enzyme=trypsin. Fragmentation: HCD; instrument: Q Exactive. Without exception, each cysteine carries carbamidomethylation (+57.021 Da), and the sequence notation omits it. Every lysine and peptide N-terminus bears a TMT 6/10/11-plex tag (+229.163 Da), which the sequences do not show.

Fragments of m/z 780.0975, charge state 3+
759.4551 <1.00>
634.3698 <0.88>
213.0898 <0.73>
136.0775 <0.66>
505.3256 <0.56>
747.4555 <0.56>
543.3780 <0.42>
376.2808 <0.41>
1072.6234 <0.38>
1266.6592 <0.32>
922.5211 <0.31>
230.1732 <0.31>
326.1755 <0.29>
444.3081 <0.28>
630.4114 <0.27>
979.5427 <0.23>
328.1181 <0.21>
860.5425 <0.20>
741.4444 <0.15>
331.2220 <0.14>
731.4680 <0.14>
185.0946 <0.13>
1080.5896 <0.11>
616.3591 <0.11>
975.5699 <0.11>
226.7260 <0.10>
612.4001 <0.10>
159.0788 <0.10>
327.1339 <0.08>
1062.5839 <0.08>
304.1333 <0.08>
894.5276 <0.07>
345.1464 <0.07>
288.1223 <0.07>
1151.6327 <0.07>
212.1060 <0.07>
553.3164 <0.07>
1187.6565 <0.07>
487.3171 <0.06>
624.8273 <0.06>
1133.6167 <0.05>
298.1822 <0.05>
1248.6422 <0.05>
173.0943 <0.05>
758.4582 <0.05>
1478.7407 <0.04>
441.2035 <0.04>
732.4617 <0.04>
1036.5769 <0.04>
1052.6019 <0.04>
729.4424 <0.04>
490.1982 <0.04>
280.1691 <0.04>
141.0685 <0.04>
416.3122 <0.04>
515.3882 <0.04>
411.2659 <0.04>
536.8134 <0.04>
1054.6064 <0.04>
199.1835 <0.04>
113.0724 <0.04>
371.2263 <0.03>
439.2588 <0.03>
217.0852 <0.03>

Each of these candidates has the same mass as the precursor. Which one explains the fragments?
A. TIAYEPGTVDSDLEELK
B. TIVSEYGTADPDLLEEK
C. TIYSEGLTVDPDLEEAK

Answer B: TIVSEYGTADPDLLEEK. Matched b and y ions: 8 for A, 20 for B and 3 for C.

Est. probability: 99%
Fragment annotation: y1+ 376.28, y2+ 505.33, y3+ 634.37, y4+ 747.46, y5+ 860.54, y6+ 975.57, y7+ 1072.62, y7++ 536.81, y8+ 1187.66, b1+ 331.22, b2+ 444.31, b3+ 543.38, b4+ 630.41, b5+ 759.46, b6+ 922.52, b7+ 979.54, b8+ 1080.59, b9+ 1151.63, b10+ 1266.66, b12+ 1478.74, y2-H2O+ 487.32, y3-H2O+ 616.36, y4-H2O+ 729.44, y7-H2O+ 1054.61, b4-H2O+ 612.40, b5-H2O+ 741.44, b8-H2O+ 1062.58, b9-H2O+ 1133.62, b10-H2O+ 1248.64, a2+ 416.31, a3+ 515.39, a5+ 731.47, a6+ 894.53, a8+ 1052.60, int GT-H2O 141.07, int GT 159.08, int TA 173.09, int DP-CO 185.09, int DP 213.09, int SE 217.09, int TAD 288.12, int PDL 326.18, int DPD 328.12, int GTAD 345.15, int PDLL 439.26, int DPDL 441.20, immonium Y 136.08, whole tag 230.17, a5+ M+1 732.46